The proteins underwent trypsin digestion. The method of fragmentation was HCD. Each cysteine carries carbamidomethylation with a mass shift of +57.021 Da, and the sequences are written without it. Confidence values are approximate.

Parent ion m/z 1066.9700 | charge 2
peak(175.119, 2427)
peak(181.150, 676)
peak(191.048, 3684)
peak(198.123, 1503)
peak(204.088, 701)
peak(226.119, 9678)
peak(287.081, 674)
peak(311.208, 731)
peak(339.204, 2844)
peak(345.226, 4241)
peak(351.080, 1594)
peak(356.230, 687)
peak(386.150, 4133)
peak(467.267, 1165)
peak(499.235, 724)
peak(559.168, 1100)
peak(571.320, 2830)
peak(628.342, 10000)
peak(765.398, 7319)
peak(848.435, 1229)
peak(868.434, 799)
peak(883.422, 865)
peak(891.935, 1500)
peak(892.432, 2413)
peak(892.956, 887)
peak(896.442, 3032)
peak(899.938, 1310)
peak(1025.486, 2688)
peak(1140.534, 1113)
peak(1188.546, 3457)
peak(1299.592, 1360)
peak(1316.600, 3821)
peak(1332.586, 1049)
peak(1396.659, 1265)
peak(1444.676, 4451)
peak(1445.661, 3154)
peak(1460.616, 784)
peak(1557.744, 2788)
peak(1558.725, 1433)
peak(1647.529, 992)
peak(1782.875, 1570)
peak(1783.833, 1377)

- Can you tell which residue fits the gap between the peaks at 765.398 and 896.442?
  That is a gap of 131.044, so it matches methionine (M) (residue mass 131.040).

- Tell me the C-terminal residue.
  Arginine [R].

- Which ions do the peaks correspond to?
  175.119 = y1, 345.226 = y3, 571.320 = y5, 628.342 = y6, 765.398 = y7, 896.442 = y8, 1025.486 = y9, 1188.546 = y10, 1316.600 = y11, 1444.676 = y12, 1557.744 = y13, 1782.875 = y15, 891.935 = y15 2+, 191.048 = b1, 351.080 = b2, 1299.592 = y11-NH3, 883.422 = y15-NH3 2+, 287.081 = b2-CH4SO, 559.168 = b4-NH3, 198.123 = PQ-CO internal, 226.119 = PQ internal, 339.204 = PQL internal, 386.150 = CPQ internal, 499.235 = CPQL internal, 892.432 = y15 2+ M+1

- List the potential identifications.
  [+43.0058]-M[+15.9949]CPQLQQYEMHGPEGLR (firm, 99%)

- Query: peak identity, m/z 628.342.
  The signal at m/z 628.342 is annotated y6: the last 6 residues (GPEGLR), charge 1+.

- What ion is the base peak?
  The ion at m/z 628.342 is y6, corresponding to the last 6 residues (GPEGLR), charge 1+.